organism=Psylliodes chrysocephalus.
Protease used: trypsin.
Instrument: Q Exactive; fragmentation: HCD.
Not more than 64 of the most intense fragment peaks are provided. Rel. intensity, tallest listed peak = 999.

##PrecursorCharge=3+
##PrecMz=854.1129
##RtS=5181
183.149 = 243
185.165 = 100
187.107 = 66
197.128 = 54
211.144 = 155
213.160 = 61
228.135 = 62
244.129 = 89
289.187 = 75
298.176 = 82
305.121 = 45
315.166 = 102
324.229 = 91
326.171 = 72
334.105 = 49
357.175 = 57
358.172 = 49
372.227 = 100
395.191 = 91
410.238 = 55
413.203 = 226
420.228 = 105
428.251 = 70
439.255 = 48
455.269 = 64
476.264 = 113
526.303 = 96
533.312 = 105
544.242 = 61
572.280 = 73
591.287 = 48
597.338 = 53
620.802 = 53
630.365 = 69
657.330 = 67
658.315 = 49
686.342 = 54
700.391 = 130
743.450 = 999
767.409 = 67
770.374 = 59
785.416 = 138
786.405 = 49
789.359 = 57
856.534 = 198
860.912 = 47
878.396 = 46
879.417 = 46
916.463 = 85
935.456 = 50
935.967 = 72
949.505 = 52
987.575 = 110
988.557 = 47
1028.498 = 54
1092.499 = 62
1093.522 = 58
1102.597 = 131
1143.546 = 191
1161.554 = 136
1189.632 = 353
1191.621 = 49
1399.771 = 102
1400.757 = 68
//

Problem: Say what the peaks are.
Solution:
y(3) +AAK	289.187
y(4) +M	420.228
y(5) +L	533.312
y(7) +PI	743.450
y(7)(2+)	372.227
y(8) +I	856.534
y(9) +M	987.575
y(10) +D	1102.597
y(11) +S	1189.632
y(13) +PI	1399.771
y(13)(2+)	700.391
b(2) +SV	187.107
b(3) +G	244.129
b(4) +A	315.166
b(5) +L	428.251
b(8) +GSN	686.342
b(9) +V	785.416
b(10) +M	916.463
b(13) +TGS	1161.554
b(5)-H2O	410.238
b(9)-H2O	767.409
b(13)-H2O	1143.546
int. PI-CO	183.149
int. PI	211.144
int. VGA	228.135
int. SPI	298.176
int. IPI	324.229
int. SDM	334.105
int. GSNV	358.172
int. PISD	413.203
int. MIPI	455.269
int. PILMA	526.303
int. PISDM	544.242
int. PISDMI	657.330

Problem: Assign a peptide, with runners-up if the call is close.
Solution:
1. SVGALGSNVMTGSPISDMIPILMAAK | secure

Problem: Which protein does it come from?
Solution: Xanthine dehydrogenase (PSYICH_LOCUS3169, A0A9P0CF41), residues 365 to 390 (shared; other genes: 1).

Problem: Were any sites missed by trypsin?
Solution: None present.